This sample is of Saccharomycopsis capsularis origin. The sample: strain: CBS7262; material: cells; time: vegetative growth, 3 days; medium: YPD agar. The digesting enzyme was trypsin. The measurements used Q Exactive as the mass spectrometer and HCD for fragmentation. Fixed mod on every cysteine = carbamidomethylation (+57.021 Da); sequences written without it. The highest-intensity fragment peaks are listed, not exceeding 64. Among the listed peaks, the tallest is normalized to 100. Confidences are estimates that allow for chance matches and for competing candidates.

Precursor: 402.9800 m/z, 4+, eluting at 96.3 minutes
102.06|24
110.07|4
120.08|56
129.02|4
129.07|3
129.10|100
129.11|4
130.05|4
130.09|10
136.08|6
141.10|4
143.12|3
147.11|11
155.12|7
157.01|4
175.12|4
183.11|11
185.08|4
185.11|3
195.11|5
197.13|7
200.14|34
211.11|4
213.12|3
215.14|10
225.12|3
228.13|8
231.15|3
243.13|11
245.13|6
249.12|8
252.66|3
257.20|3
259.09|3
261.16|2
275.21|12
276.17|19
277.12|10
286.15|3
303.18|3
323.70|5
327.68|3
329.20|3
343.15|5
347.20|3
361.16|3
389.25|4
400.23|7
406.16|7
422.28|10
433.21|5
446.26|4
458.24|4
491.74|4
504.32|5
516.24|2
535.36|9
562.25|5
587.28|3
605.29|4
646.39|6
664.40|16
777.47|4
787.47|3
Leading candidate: AKFEELNIELFKK
How sure: 0.99
Other contenders: -
Molecular formula: C76H121N17O21
Calculated monoisotopic mass: 1607.8923 Da
Mass error: -0.9 ppm
Matched intensity: 63%
Backbone bonds with an ion: 10 of 12
Protein: Endoplasmic reticulum chaperone BIP (DASC09_044940, A0AAV5QRU0)
Residues the ladder does not order: A1-K2
Assigned peaks:
102.06	E immonium
120.08	F immonium
129.10	y1-H2O
130.09	y1-NH3
147.11	y1
183.11	b2-NH3
200.14	b2
257.20	y2-H2O
275.21	y2
323.70	y5-H2O++
329.20	b3-H2O
347.20	b3
389.25	y6++
406.16	internal-FEE
422.28	y3
446.26	y7++
458.24	b4-H2O
535.36	y4
587.28	b5-H2O
605.29	b5
646.39	y5-H2O
664.40	y5
777.47	y6